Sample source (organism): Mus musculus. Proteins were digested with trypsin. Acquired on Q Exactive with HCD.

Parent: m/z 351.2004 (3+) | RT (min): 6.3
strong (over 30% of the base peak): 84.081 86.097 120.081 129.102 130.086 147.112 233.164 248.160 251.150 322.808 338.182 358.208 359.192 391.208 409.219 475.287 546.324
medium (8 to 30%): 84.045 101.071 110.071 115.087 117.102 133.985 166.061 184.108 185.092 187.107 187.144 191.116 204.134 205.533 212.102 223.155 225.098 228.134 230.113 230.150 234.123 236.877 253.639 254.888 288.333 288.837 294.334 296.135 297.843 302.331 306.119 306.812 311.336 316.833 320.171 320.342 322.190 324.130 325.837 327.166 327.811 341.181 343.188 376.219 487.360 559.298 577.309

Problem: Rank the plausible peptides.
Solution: LHSAPAVQTK (0.99)

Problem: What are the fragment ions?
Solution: 84.045 is Imm-Q-NH3 | 84.081 is Imm-K-NH3 | 86.097 is Imm-L/I | 101.071 is Imm-Q | 110.071 is Imm-H | 129.102 is y_1-H2O+ | 130.086 is y_1-NH3+ | 147.112 is y_1+ | 212.102 is int(QT-H2O) | 223.155 is a_2+ | 225.098 is int(HS) | 228.134 is int(VQ) | 230.113 is int(QT) | 230.150 is y_2-H2O+ | 248.160 is y_2+ | 251.150 is b_2+ | 253.639 is b_5++ | 296.135 is int(HSA) | 320.171 is b_3-H2O+ | 322.190 is y_6++ | 327.166 is int(SAPA) | 338.182 is b_3+ | 358.208 is y_3-H2O+ | 359.192 is y_3-NH3+ | 376.219 is y_3+ | 391.208 is b_4-H2O+ | 409.219 is b_4+ | 475.287 is y_4+ | 546.324 is y_5+ | 559.298 is b_6-H2O+ | 577.309 is b_6+

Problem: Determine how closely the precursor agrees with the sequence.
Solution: Expected m/z 351.2013; deviation -2.7 ppm.

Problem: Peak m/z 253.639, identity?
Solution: m/z: 253.639 | Ion: b_5++ | Description: the first 5 residues (LHSAP), charge 2+

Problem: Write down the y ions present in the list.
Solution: y1, y2, y3, y4, y5 and y6.

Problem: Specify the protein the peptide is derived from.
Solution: Trifunctional enzyme subunit beta, mitochondrial (Hadhb, Q99JY0), residues 33 to 42.